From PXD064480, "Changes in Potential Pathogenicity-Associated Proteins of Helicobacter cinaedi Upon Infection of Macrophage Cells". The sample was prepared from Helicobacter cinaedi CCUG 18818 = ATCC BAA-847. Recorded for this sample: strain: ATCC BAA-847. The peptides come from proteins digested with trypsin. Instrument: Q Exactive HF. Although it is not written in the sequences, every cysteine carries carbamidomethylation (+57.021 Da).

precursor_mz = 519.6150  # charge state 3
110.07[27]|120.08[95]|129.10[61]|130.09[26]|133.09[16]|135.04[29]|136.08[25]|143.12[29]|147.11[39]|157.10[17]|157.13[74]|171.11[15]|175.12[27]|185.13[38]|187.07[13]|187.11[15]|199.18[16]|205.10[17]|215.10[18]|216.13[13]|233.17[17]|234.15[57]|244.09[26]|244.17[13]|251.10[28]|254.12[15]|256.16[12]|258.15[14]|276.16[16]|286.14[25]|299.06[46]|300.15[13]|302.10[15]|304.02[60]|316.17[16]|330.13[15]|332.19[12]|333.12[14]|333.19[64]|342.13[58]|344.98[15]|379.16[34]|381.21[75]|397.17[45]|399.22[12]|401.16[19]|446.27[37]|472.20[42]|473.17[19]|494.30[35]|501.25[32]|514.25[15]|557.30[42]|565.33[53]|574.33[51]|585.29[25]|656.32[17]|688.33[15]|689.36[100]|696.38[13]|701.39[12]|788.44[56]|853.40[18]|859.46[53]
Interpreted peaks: 157.13 is a2, 175.12 is y1, 185.13 is b2, 256.16 is int AIA, 286.14 is int DVA, 300.15 is b3, 302.10 is int AN[Deamidated]D, 316.17 is y3-NH3, 330.13 is int N[Deamidated]DV, 333.19 is y3, 397.17 is b4-H2O, 399.22 is int DVAI, 401.16 is int AN[Deamidated]DV, 446.27 is y4, 514.25 is b5, 557.30 is y5-NH3, 574.33 is y5, 585.29 is b6, 689.36 is y6, 788.44 is y7, 859.46 is y8
Possible identities:
* IAN[Deamidated]DVAIAVDQLGTR | very high, 98%
Molecular formula: C66H113N19O24
Monoisotopic mass: 1555.8206 Da
Error: +1.7 ppm
Backbone bonds with an ion: 11 of 14
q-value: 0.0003
Neutral mass: 1555.823 Da